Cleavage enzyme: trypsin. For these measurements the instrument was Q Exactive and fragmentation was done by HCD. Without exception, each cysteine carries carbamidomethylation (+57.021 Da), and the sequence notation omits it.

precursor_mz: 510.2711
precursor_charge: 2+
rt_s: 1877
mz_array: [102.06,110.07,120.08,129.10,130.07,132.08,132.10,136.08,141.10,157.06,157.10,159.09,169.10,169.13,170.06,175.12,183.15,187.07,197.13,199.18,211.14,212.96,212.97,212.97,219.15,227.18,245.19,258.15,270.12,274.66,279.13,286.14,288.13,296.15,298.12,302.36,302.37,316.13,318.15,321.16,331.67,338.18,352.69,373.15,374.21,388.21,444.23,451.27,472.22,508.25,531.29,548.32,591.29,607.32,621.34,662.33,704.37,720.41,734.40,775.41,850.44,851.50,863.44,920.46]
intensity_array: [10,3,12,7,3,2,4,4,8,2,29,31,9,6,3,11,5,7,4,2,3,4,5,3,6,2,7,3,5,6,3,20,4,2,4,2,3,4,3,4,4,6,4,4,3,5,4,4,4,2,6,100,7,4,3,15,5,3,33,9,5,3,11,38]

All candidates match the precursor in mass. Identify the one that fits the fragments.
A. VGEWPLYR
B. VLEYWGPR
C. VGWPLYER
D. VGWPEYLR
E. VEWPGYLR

A: VGEWPLYR. Ion matches (b and y): 11 for A, 2 for B, 4 for C, 5 for D and 3 for E.

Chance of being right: 99%
Peak annotations: 175.12 (y1), 338.18 (y2), 451.27 (y3), 548.32 (y4), 274.66 (y4++), 734.40 (y5), 863.44 (y6), 920.46 (y7), 157.10 (b2), 286.14 (b3), 472.22 (b4), 321.16 (y2-NH3), 531.29 (y4-NH3), 129.10 (a2), 258.15 (a3), 444.23 (a4), 183.15 (int PL-CO), 187.07 (int GE), 211.14 (int PL), 288.13 (int EW-CO), 298.12 (int EW-H2O), 316.13 (int EW), 373.15 (int GEW), 374.21 (int PLY), 102.06 (immonium E), 136.08 (immonium Y), 159.09 (immonium W)